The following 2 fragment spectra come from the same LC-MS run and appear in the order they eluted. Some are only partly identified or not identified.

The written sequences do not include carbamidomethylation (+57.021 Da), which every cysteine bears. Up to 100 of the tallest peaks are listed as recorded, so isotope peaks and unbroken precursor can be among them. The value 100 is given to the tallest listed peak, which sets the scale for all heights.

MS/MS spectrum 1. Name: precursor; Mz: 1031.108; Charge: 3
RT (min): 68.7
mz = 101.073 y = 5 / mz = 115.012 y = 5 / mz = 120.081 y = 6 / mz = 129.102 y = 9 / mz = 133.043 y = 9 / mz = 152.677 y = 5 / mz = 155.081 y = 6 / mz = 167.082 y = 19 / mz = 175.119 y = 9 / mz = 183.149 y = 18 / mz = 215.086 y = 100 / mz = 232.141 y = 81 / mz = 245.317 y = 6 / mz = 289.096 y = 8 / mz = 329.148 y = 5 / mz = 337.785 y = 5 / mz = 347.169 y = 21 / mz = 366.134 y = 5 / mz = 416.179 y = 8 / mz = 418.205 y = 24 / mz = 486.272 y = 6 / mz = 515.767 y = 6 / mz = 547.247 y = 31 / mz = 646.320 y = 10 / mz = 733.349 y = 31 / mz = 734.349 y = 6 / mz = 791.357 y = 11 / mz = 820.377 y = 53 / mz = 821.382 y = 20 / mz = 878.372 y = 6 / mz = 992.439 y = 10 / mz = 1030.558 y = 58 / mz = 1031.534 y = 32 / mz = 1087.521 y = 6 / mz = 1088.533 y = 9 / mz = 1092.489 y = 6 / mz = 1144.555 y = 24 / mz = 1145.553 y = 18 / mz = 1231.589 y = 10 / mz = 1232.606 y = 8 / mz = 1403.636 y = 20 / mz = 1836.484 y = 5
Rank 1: (carb)-MM(ox)CVGFLSGGVDSCQGDSGGPLSSVEADGR, more likely than not, 70%; else (carb)-M(ox)MCVGFLSGGVDSCQGDSGGPLSSVEADGR, less likely, 15%
Labelled peaks, taking the likeliest candidate:
immonium F	120.081
immonium C(cam)	133.043
internal-GP	155.081
y1	175.119
y2	232.141
internal-CQ	289.096
internal-GGVD	329.148
y3	347.169
y4	418.205
y10 2+	515.767
y5	547.247
y6	646.320
y7	733.349
y7 isotope	734.349
y8	820.377
y8 isotope	821.382
y11	1087.521
y12	1144.555
y12 isotope	1145.553
y13	1231.589
y15	1403.636

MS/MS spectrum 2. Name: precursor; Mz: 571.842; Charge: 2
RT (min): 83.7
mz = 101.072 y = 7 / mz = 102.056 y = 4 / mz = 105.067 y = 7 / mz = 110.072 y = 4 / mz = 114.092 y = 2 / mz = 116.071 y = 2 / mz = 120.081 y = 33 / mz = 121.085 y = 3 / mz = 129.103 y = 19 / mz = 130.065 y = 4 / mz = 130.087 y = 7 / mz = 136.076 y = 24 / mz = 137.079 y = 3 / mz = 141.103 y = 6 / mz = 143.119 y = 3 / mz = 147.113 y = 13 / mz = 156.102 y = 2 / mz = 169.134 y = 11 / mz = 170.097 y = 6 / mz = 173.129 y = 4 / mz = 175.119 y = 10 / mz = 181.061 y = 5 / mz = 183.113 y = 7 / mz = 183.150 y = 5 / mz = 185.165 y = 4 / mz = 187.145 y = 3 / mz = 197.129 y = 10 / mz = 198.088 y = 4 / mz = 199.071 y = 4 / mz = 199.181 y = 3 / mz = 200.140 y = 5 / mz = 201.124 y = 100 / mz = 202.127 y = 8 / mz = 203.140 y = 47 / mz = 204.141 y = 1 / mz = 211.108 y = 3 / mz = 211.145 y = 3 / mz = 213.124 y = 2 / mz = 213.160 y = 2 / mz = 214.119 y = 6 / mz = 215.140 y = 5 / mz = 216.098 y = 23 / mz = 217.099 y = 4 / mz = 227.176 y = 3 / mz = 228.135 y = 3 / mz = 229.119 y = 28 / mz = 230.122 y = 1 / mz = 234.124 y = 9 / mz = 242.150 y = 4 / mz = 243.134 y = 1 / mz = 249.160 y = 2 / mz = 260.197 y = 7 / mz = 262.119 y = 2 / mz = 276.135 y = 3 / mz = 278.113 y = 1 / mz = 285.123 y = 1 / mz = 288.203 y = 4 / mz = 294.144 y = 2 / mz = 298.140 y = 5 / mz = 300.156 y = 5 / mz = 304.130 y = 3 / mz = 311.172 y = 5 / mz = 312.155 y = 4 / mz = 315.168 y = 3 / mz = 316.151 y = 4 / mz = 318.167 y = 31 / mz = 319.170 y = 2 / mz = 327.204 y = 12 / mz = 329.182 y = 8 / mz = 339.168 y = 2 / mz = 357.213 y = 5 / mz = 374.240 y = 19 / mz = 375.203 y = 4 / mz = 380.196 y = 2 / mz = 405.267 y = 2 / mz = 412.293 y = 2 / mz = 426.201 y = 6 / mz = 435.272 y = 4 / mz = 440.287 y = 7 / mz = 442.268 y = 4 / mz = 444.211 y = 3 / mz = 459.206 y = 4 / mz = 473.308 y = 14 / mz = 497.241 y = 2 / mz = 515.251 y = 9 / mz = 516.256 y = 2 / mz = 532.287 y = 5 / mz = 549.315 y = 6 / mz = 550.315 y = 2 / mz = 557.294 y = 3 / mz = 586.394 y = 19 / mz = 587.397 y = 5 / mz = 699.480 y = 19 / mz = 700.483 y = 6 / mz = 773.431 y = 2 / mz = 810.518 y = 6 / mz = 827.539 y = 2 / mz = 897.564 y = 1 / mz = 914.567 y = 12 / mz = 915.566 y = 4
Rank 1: DLSQILVNIK, almost certain, 99%
Bond coverage: 8 of 9
Labelled peaks:
immonium Q	101.072
y1-H2O	129.103
y1-NH3	130.087
y1	147.113
a2	201.124
a2 isotope	202.127
b2-H2O	211.108
b2	229.119
b2 isotope	230.122
y2	260.197
b3-H2O	298.140
internal-LSQ-H2O	311.172
b3	316.151
internal-LVN	327.204
internal-LSQ	329.182
y3-NH3	357.213
y3	374.240
b4-H2O	426.201
internal-ILVN	440.287
internal-LSQI	442.268
b4	444.211
y4	473.308
b5	557.294
y5	586.394
y5 isotope	587.397
y6	699.480
y6 isotope	700.483
y7	827.539
y8	914.567
y8 isotope	915.566

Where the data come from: Source organism: Homo sapiens. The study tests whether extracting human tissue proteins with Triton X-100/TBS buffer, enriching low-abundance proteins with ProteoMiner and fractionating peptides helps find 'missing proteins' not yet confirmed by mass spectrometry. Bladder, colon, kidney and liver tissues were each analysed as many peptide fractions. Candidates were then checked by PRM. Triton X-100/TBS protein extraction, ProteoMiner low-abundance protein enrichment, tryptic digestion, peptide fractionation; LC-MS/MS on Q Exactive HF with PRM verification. Recorded for this sample: material: colon tissue; method: LC-MS/MS, Q Exactive HF. Digestion enzyme: trypsin. Dissociation method: HCD.